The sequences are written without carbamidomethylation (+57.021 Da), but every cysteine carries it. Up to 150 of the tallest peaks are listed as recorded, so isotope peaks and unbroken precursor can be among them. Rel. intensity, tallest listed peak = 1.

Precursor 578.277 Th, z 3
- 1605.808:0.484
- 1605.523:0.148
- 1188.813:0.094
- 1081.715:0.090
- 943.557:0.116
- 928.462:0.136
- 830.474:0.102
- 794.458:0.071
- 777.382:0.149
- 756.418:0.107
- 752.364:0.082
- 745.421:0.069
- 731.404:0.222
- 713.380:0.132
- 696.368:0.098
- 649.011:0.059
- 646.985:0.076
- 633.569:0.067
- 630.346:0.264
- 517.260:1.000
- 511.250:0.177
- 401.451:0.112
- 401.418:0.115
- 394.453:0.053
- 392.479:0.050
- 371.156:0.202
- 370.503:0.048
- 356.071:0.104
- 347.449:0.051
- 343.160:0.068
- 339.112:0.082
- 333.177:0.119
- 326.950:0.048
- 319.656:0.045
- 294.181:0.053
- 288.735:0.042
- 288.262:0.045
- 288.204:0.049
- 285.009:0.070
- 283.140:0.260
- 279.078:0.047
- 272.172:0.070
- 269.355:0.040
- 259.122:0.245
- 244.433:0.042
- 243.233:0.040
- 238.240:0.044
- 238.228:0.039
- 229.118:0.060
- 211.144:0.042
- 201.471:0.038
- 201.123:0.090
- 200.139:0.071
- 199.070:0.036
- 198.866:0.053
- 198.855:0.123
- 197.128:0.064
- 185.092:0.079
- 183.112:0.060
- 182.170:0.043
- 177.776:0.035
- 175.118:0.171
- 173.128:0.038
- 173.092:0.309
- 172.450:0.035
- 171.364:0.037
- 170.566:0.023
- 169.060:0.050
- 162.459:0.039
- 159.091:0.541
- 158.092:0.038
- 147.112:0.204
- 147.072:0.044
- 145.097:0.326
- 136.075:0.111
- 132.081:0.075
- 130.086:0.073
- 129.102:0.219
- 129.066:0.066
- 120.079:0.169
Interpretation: TASPGQLDWM(ox)LPSGEK 90%
Intensity explained: 44%; Bond coverage: 6 of 15; Measured neutral mass: 1731.809 Da; Residues the ladder does not order: T1-A2, S3-W9, P12-S13, G14-E15
Ion assignments: 129.102 y1-H2O, 130.086 y1-NH3, 145.097 a2, 147.112 y1, 159.091 imm W, 173.092 b2, 283.140 int PGQ, 333.177 y3, 371.156 int PSGE, 511.250 int PGQLD, 517.260 y5, 630.346 y6, 713.380 y7-CH4SO, 752.364 b8-H2O, 777.382 y7

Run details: The sample under study is from Schistosoma mansoni. Digestion protease: trypsin. The experiment used Q Exactive HF as its mass spectrometer.